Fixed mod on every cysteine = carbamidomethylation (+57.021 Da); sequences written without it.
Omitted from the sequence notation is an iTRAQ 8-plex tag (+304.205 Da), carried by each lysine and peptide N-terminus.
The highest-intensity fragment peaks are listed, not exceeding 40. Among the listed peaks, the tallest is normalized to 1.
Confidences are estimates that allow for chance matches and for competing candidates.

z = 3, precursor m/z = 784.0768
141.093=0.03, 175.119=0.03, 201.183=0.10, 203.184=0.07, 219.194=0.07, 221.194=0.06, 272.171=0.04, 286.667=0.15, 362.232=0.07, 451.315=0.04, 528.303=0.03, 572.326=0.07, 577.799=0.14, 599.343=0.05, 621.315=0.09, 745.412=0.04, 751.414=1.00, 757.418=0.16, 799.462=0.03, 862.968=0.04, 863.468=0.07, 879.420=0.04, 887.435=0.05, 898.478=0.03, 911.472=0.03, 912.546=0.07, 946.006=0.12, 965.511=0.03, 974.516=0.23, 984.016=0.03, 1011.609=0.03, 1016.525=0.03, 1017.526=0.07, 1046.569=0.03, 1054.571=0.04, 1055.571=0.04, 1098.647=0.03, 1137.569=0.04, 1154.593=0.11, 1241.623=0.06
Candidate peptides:
1. GPS[+79.9663]ALSLVSPGIAEDSGRPR (confident, 98%)
Error: +3.8 ppm
Explained intensity: 68%
Precursor neutral mass: 2349.209 Da
Annotation: y1 (175.12); y2 (272.17); y5 2+ (286.67); b1 (362.23); b3-H3PO4 (528.30); y5 (572.33); y11 2+ (577.80); b4-H3PO4 (599.34); y12 2+ (621.32); precursor-H3PO4 3+ (751.41); b6-H3PO4 (799.46); y17 2+ (862.97); y17 2+ 13C (863.47); b6-H2O (879.42); y8 (887.44); b7-H3PO4 (912.55); y19-H3PO4 2+ (946.01); b8-H3PO4 (1011.61); b9-H3PO4 (1098.65); y11-NH3 (1137.57); y11 (1154.59); y12 (1241.62)

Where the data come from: The specimen is from Phaeodactylum tricornutum. The sample: material: cells; fraction: fraction 1. Data were collected on LTQ Orbitrap Velos.